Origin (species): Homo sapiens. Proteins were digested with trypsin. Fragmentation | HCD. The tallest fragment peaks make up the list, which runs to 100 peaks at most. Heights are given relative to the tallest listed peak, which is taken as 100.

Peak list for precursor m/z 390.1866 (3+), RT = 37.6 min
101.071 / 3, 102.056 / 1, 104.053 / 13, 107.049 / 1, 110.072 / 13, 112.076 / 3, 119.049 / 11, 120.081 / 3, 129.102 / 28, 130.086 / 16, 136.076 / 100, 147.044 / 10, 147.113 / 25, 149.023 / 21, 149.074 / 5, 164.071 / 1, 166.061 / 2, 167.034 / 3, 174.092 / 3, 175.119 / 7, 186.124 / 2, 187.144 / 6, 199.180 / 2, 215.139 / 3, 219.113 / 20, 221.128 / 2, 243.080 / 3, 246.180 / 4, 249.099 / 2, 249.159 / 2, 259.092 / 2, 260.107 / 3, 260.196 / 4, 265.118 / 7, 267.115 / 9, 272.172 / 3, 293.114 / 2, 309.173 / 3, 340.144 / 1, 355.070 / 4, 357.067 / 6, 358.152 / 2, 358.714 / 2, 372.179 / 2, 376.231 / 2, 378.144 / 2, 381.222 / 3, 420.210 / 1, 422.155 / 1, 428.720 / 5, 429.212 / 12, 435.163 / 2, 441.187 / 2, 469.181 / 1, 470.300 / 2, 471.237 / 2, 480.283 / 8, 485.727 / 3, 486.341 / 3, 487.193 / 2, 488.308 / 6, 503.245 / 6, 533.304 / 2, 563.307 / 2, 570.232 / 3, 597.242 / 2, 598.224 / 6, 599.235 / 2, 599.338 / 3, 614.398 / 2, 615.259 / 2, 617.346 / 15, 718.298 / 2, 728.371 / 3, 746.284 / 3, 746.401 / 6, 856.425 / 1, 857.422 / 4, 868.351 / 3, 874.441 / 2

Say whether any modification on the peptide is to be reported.
No.

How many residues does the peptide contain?
Peptide length = 9 residues.

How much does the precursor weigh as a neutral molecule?
1167.538 Da, where the mass equals 3 times (m/z − 1.00728).

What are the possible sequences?
YMQEHGYLK (near certain)

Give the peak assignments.
  101.07 imm(Q)
  102.06 imm(E)
  104.05 imm(M)
  110.07 imm(H)
  129.10 y1-H2O
  130.09 y1-NH3
  136.08 imm(Y)
  147.11 y1
  260.11 int. MQ
  260.20 y2
  267.12 a2
  309.17 y5^2
  358.15 int. HGY
  428.72 y7-H2O^2
  429.21 y7-NH3^2
  471.24 int. HGYL
  480.28 y4
  487.19 int. EHGY
  503.25 y8^2
  617.35 y5
  718.30 a6
  728.37 y6-H2O
  746.28 b6
  856.43 y7-H2O
  857.42 y7-NH3
  874.44 y7

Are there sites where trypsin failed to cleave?
Missed sites: 0.

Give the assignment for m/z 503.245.
It is y8^2 at m/z 503.245: the last 8 residues (MQEHGYLK), charge 2+.

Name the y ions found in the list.
y1, y2, y4, y5, y7 and y8.

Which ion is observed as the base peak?
The annotation at m/z 136.076 is imm(Y), which stands for the immonium ion of tyrosine.